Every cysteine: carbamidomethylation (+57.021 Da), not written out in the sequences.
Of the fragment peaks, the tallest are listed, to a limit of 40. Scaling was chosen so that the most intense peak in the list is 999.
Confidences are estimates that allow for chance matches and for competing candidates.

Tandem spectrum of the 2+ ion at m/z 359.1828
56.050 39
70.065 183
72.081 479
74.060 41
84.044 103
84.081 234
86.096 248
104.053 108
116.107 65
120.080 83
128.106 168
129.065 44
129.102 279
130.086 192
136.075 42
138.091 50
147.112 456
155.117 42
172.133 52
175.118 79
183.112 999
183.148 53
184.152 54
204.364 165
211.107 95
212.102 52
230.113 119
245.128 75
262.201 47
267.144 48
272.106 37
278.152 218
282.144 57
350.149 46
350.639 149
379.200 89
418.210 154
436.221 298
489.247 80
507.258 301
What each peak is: {"Imm-V": 72.081, "Imm-T": 74.060, "a1": 84.044, "Imm-K-NH3": 84.081, "Imm-M": 104.053, "internal AG": 129.065, "y1-H2O": 129.102, "y1-NH3": 130.086, "y1": 147.112, "a2": 183.112, "b2": 211.107, "internal AGT-H2O": 212.102, "internal AGT": 230.113, "y5-H2O²⁺": 245.128, "y2": 278.152, "b3": 282.144, "y3": 379.200, "y4-H2O": 418.210, "y4": 436.221, "y5-H2O": 489.247, "y5": 507.258}
Sequence: [-17.0265]-QVAGTMK (prob. 99%)
Mods: cyclisation to pyroglutamate on the N-terminus
Molecular formula: C30H52N8O10S
Monoisotopic mass: 716.3527 Da
Share of listed intensity explained: 73%
Protein: ATP synthase F(1) complex subunit alpha, mitochondrial (Atp5f1a, Q03265)
Position in protein: 428-434

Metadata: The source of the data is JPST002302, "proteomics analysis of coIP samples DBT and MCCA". organism=Mus musculus. Sample details: treatment: anti-DBT antibody pull-down. Digested with trypsin. MS2 spectra: HCD, acquired on Q Exactive.